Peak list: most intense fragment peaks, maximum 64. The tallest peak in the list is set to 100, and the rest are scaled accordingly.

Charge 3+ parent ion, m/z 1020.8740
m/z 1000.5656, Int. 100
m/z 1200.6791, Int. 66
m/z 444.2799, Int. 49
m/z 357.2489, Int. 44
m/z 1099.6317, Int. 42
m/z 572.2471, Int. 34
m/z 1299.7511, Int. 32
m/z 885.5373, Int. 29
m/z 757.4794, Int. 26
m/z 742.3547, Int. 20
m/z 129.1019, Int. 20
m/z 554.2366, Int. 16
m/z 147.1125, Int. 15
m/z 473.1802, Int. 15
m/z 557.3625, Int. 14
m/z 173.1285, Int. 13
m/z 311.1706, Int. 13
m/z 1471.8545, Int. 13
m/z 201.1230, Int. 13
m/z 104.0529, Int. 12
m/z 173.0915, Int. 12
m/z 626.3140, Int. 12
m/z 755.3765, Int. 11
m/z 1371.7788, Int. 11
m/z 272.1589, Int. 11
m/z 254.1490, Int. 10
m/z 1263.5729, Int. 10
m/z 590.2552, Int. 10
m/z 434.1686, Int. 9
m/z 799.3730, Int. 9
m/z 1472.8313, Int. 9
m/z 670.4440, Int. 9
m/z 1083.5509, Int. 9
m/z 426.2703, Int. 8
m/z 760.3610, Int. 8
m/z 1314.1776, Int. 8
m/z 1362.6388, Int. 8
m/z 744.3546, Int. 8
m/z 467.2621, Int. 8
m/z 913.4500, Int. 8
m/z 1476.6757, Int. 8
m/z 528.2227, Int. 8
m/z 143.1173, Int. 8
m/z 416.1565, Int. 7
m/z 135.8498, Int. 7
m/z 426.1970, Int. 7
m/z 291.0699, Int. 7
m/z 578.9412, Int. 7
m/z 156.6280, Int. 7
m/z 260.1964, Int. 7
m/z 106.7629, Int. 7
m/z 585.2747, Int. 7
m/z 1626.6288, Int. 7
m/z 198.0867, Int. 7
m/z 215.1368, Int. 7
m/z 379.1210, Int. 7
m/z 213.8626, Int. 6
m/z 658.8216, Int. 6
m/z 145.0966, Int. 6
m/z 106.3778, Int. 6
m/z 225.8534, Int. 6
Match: GSMGTGVGLGGFGGAGVGGITAVTVN[+0.9840]QSLLSPLK
Match probability: 0.98
Close rivals: none
Mods: deamidation on N26
Elemental formula: C133H222N36O44S
Theoretical neutral mass: 3059.5961 Da
Mass error: +1.3 ppm
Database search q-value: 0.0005
Peak assignments: y9 = 1000.5656, y11 = 1200.6791, y4 = 444.2799, y3 = 357.2489, y10 = 1099.6317, b7-H2O = 572.2471, y12 = 1299.7511, y8 = 885.5373, y7 = 757.4794, b9-H2O = 742.3547, y1-H2O = 129.1019, y1 = 147.1125, b6-H2O = 473.1802, y5 = 557.3625, VT-CO internal = 173.1285, VT internal = 201.1230, M immonium = 104.0529, TA internal = 173.0915, GIT internal = 272.1589, GIT-H2O internal = 254.1490, b16 = 1263.5729, b7 = 590.2552, b5 = 434.1686, b10-H2O = 799.3730, y6 = 670.4440, y4-H2O = 426.2703, b9 = 760.3610, b17 = 1362.6388, b19 = 1476.6757, b5-H2O = 416.1565, y2 = 260.1964, IT internal = 215.1368, TA-CO internal = 145.0966

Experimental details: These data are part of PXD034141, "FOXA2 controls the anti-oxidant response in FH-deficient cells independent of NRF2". The sample analysed here came from Mus musculus. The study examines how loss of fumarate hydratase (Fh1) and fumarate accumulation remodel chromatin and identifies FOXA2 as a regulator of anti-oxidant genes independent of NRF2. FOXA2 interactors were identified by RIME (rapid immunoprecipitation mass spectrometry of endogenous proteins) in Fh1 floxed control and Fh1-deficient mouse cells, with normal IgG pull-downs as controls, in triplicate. Conditions of this sample: strain: Fh1fl/fl cell line; material: cells; genotype: wild type (Fh1 floxed); time: 48 hours culture; extract: RIME immunoprecipitation, on-bead tryptic digest. The digestion used trypsin. Tandem mass spectra were obtained on Q Exactive HF by means of HCD fragmentation.